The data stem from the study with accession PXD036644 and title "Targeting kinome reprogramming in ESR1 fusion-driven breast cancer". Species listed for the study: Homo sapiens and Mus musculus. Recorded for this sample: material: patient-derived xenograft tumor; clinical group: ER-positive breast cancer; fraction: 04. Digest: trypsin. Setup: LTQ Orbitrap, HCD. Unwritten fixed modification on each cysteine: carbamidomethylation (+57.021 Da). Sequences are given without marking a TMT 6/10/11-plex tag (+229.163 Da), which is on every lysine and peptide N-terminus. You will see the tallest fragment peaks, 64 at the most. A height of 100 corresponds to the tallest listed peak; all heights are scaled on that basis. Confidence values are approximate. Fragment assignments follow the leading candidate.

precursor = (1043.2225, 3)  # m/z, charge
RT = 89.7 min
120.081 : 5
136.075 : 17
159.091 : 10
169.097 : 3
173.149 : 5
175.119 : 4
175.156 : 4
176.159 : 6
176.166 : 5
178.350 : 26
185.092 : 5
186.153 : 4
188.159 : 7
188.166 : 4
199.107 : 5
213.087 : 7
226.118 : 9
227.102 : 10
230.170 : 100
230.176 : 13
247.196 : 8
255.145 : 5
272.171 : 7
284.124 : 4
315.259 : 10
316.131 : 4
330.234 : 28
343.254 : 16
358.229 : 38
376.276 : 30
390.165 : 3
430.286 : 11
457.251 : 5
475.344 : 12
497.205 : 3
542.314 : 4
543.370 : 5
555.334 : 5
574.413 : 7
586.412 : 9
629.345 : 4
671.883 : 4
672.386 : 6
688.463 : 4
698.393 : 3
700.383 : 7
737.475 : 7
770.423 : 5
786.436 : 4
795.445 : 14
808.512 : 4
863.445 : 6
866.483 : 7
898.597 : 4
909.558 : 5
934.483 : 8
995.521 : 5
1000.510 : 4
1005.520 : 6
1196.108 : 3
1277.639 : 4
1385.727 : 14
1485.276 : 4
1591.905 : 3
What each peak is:
ion	m/z
whole tag	230.17
b1+	358.23
y1+	376.28
a1+	330.23
Imm-Y	136.08
y23++	1385.73
y2+	475.34
Imm-W	159.09
b7+	934.48
b5+	700.38
y3+	574.41
y4+	737.48
a5+	672.39
b6+	863.45
b8+	1005.52
y6+	909.56
Imm-F	120.08
b4+	629.35
b21++	1277.64
b3+	542.31
y5+	808.51
b20++	1196.11
ID: QPSSAYAAFNN(deam)RPPSTWLTAYVVK - 50%; QPSSAYAAFN(deam)NRPPSTWLTAYVVK - 40%
The site of the modification is ambiguous.
Species: Mus musculus